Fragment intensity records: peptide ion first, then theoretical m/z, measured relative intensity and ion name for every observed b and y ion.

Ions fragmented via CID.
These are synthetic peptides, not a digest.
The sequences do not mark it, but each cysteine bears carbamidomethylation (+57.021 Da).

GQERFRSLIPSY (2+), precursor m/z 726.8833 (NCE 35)
- (269.113, 147) <y_2>
- (315.130, 59) <b_3>
- (366.166, 706) <y_3>
- (387.704, 29) <b_6^2+>
- (431.220, 177) <b_7^2+>
- (471.231, 147) <b_4>
- (479.250, 147) <y_4>
- (487.762, 588) <b_8^2+>
- (544.304, 1000) <b_9^2+>
- (569.822, 735) <y_9^2+>
- (592.334, 235) <y_5>
- (618.299, 177) <b_5>
- (634.343, 147) <y_10^2+>
- (636.346, 412) <b_11^2+>
- (679.366, 88) <y_6>
- (698.373, 235) <y_11^2+>
- (774.401, 147) <b_6>
- (835.467, 88) <y_7>
- (861.433, 118) <b_7>
- (974.517, 59) <b_8>
- (982.536, 206) <y_8>
- (1087.601, 118) <b_9>

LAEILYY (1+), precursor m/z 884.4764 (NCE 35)
- (314.171, 90) <b_3>
- (345.145, 20) <y_2>
- (427.255, 190) <b_4>
- (458.229, 30) <y_3>
- (540.339, 350) <b_5>
- (571.313, 30) <y_4>
- (700.355, 20) <y_5>
- (703.403, 1000) <b_6>

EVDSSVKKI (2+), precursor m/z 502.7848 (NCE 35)
- (229.118, 108) <b_2>
- (244.184, 62) <y_4^2+>
- (260.197, 292) <y_2>
- (331.216, 646) <y_6^2+>
- (344.145, 92) <b_3>
- (373.190, 92) <b_7^2+>
- (388.292, 523) <y_3>
- (431.177, 15) <b_4>
- (437.237, 1000) <b_8^2+>
- (438.263, 461) <y_8^2+>
- (487.360, 92) <y_4>
- (518.209, 46) <b_5>
- (574.392, 169) <y_5>
- (617.278, 77) <b_6>
- (661.424, 508) <y_6>
- (745.373, 62) <b_7>
- (776.451, 785) <y_7>
- (873.468, 308) <b_8>
- (875.520, 15) <y_8>

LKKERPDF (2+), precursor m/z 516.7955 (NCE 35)
- (242.186, 220) <b_2>
- (370.281, 40) <b_3>
- (378.166, 80) <y_3>
- (396.206, 120) <y_6^2+>
- (434.256, 640) <b_7^2+>
- (460.253, 300) <y_7^2+>
- (499.324, 290) <b_4>
- (534.267, 70) <y_4>
- (655.425, 60) <b_5>
- (663.310, 280) <y_5>
- (752.478, 20) <b_6>
- (791.405, 1000) <y_6>
- (867.505, 10) <b_7>
- (919.500, 30) <y_7>

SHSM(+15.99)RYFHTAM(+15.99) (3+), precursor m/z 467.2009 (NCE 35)
- (166.053, 366) <y_1>
- (225.098, 342) <b_2>
- (237.090, 122) <y_2>
- (308.137, 24) <b_5^2+>
- (312.130, 73) <b_3>
- (338.138, 73) <y_3>
- (389.669, 73) <b_6^2+>
- (393.168, 24) <y_6^2+>
- (459.166, 268) <b_4>
- (531.732, 244) <b_8^2+>
- (544.736, 73) <y_8^2+>
- (582.256, 219) <b_9^2+>
- (588.252, 927) <y_9^2+>
- (617.775, 1000) <b_10^2+>
- (622.265, 49) <y_5>
- (656.782, 49) <y_10^2+>

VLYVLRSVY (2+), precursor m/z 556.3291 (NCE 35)
- (182.081, 240) <y_1>
- (213.160, 160) <b_2>
- (262.645, 10) <y_4^2+>
- (281.150, 20) <y_2>
- (368.182, 30) <y_3>
- (372.742, 10) <b_6^2+>
- (376.223, 130) <b_3>
- (416.258, 40) <b_7^2+>
- (450.253, 120) <y_7^2+>
- (465.792, 540) <b_8^2+>
- (475.292, 140) <b_4>
- (524.283, 170) <y_4>
- (588.376, 90) <b_5>
- (637.367, 260) <y_5>
- (736.435, 180) <y_6>
- (744.477, 100) <b_6>
- (831.509, 110) <b_7>
- (899.499, 570) <y_7>
- (930.577, 1000) <b_8>
- (1012.583, 10) <y_8>

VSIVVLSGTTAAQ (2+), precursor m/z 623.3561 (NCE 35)
- (218.114, 70) <y_2>
- (289.151, 30) <y_3>
- (300.192, 40) <b_3>
- (390.198, 100) <y_4>
- (399.260, 160) <b_4>
- (491.246, 80) <y_5>
- (498.329, 320) <b_5>
- (548.267, 450) <y_6>
- (611.413, 850) <b_6>
- (635.299, 1000) <y_7>
- (698.445, 220) <b_7>
- (748.384, 590) <y_8>
- (755.466, 40) <b_8>
- (847.452, 280) <y_9>
- (856.514, 100) <b_9>
- (946.520, 50) <y_10>
- (957.562, 40) <b_10>
- (1028.599, 100) <b_11>
- (1099.636, 330) <b_12>

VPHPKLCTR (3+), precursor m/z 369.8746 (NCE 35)
- (197.128, 111) <b_2>
- (334.187, 37) <b_3>
- (336.713, 1000) <b_6^2+>
- (387.718, 407) <y_6^2+>
- (456.248, 519) <y_7^2+>
- (504.774, 370) <y_8^2+>
- (774.429, 37) <y_6>